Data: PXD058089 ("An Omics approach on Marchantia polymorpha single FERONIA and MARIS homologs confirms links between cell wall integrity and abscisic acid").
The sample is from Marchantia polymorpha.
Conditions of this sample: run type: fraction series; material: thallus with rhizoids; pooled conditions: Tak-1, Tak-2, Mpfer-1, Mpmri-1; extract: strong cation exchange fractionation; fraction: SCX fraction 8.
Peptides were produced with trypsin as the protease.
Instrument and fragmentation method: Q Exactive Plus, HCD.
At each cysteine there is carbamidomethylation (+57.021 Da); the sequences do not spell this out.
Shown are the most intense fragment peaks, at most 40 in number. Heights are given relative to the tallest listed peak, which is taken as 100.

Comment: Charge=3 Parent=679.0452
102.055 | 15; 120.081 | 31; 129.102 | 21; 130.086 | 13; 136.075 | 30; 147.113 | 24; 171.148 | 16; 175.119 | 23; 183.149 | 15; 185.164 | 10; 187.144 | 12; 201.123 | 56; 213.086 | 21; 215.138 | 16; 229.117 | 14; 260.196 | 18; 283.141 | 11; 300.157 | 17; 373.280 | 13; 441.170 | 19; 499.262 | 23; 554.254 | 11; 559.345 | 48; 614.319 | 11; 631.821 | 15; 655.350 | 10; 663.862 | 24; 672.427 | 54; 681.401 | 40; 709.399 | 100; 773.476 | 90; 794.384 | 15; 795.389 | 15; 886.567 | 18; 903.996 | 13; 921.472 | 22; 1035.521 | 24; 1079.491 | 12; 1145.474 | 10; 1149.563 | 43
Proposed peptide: DINRPIPDGGNLTLGELLK
Conf.: 99%
Not ruled out: none in contention
Chemical formula: C89H151N25O29
Monoisotopic mass: 2034.1110 Da
Precursor mass error: +1.4 ppm
Explained intensity: 80%
Backbone bonds with an ion: 12 of 18
From protein: Phospholipase D (AXG93_492s1150, A0A176W3I9)
Organism: Marchantia polymorpha
Residues whose order the peaks leave open: D1-I2, N3-R4, P5-I6, P7-D8, G15-E16
Peak labels: [(147.113, "y1"), (260.196, "y2"), (373.280, "y3"), (187.144, "y3^2+"), (559.345, "y5"), (672.427, "y6"), (773.476, "y7"), (886.567, "y8"), (663.862, "y13^2+"), (903.996, "y17^2+"), (229.117, "b2"), (499.262, "b4"), (709.399, "b6"), (921.472, "b8"), (1035.521, "b10"), (1149.563, "b11"), (631.821, "b12^2+"), (129.102, "y1-H2O"), (130.086, "y1-NH3"), (655.350, "y13-NH3^2+"), (201.123, "a2"), (681.401, "a6"), (213.086, "int PD"), (215.138, "int LT"), (300.157, "int LGE"), (441.170, "int PDGGN"), (554.254, "int PDGGNL"), (102.055, "immonium E")]